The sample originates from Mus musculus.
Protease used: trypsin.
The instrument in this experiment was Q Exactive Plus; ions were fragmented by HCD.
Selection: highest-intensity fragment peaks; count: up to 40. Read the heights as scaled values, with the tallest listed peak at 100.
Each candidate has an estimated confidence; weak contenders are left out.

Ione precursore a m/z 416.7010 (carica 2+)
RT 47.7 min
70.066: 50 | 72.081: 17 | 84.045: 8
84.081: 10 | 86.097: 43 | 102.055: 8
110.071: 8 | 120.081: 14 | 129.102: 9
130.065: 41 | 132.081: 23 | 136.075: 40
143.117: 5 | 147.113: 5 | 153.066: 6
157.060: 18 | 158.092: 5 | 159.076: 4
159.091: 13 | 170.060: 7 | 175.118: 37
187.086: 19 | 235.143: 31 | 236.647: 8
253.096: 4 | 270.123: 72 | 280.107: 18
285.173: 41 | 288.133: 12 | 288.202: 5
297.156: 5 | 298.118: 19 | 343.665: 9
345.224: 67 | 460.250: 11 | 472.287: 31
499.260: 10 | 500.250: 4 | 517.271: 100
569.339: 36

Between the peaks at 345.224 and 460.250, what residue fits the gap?
The spacing of 115.026 matches aspartate (D), whose residue mass is 115.027.

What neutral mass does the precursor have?
Subtract 1.00728 from the m/z and multiply the result by 2: 831.387 Da.

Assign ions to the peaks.
175.12 is y1 +R | 288.20 is y2 +I | 345.22 is y3 +G | 460.25 is y4 +D | 517.27 is y5 +G | 158.09 is y1-NH3 | 499.26 is y5-H2O | 500.25 is y5-NH3 | 343.67 is y6-NH3++ | 298.12 is b2-H2O | 102.06 is a1 | 288.13 is a2 | 84.05 is imm(E-H2O) | 86.10 is imm(L/I) | 159.09 is imm(W)

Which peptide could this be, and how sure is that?
EWGDGIR (0.99)

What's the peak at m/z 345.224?
Peak m/z 345.224 -> y3: the last 3 residues (GIR), charge 1+.

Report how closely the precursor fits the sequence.
Compared with the calculated m/z (416.7010), the error amounts to -0.1 ppm.

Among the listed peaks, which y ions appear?
y1, y2, y3, y4 and y5.